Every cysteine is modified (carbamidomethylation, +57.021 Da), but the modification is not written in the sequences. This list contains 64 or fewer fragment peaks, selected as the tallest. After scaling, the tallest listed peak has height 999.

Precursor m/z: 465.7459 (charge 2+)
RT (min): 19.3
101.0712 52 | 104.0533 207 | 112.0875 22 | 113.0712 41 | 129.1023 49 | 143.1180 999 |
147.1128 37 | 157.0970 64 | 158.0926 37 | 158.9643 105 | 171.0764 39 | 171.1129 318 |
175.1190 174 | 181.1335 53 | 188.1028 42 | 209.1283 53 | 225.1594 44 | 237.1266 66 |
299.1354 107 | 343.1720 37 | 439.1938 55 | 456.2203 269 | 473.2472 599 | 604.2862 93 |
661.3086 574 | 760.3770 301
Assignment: GIVGMP[Oxidation]GQR, 75%
What each peak is:
* 101.07 = immonium Q
* 104.05 = immonium M
* 112.09 = immonium R-NH3
* 129.10 = int(VG-CO)
* 143.12 = a2
* 157.10 = int(VG)
* 158.09 = y1-NH3
* 171.08 = int(P[Oxidation]G)
* 171.11 = b2
* 175.12 = y1
* 237.13 = y4++
* 299.14 = int(P[Oxidation]GQ)
* 343.17 = y3-NH3
* 456.22 = y4-NH3
* 473.25 = y4
* 604.29 = y5
* 661.31 = y6
* 760.38 = y7

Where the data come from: Sample species: Homo sapiens. The sample: material: Achilles tendon; extract: interfascicular matrix (laser capture). Digested with trypsin. Instrument | Q Exactive.